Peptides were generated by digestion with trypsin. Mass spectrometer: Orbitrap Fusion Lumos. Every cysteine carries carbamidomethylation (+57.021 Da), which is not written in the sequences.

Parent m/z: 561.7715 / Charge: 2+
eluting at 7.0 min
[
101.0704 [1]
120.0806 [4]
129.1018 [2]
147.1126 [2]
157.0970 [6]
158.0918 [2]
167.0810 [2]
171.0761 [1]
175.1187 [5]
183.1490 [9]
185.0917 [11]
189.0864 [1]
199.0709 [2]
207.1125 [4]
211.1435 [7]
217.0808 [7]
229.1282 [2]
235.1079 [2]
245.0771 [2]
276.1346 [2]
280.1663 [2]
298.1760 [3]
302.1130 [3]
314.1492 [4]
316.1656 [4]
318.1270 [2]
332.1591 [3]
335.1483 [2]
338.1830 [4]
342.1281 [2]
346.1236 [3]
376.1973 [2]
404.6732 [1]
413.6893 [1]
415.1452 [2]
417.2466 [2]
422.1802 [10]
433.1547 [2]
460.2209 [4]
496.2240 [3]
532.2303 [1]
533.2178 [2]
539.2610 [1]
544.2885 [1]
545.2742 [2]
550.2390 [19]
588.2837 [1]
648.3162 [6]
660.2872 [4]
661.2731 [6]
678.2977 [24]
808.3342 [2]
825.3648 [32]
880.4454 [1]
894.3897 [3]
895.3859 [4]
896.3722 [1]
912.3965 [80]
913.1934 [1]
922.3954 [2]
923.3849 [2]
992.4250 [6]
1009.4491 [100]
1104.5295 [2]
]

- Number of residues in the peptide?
  Peptide length = 9 residues.

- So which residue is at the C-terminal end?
  Arginine (R)

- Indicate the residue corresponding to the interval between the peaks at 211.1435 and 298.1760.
  The separation is 87.0325, consistent with serine (S) at residue mass 87.0320.

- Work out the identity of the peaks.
  175.1187  y1 +R
335.1483  y2 +C
422.1802  y3 +S
550.2390  y4 +Q
678.2977  y5 +Q
825.3648  y6 +F
912.3965  y7 +S
1009.4491  y8 +P
211.1435  b2 +LP
298.1760  b3 +S
158.0918  y1-NH3
532.2303  y4-H2O
533.2178  y4-NH3
660.2872  y5-H2O
661.2731  y5-NH3
808.3342  y6-NH3
404.6732  y6-NH3^2
894.3897  y7-H2O
992.4250  y8-NH3
496.2240  y8-H2O^2
280.1663  b3-H2O
183.1490  a2
157.0970  PS-CO internal
167.0810  PS-H2O internal
185.0917  PS internal
207.1125  SF-CO internal
235.1079  SF internal
276.1346  FQ internal
314.1492  PSF-H2O internal
332.1591  PSF internal
460.2209  PSFQ internal
101.0704  imm. Q
120.0806  imm. F

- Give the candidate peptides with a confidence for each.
  1) LPSFQQSCR [very strong, 99%]

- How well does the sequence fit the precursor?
  Taking 561.7717 as the calculated m/z, the error equals -0.3 ppm.

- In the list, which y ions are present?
  y1, y2, y3, y4, y5, y6, y7 and y8.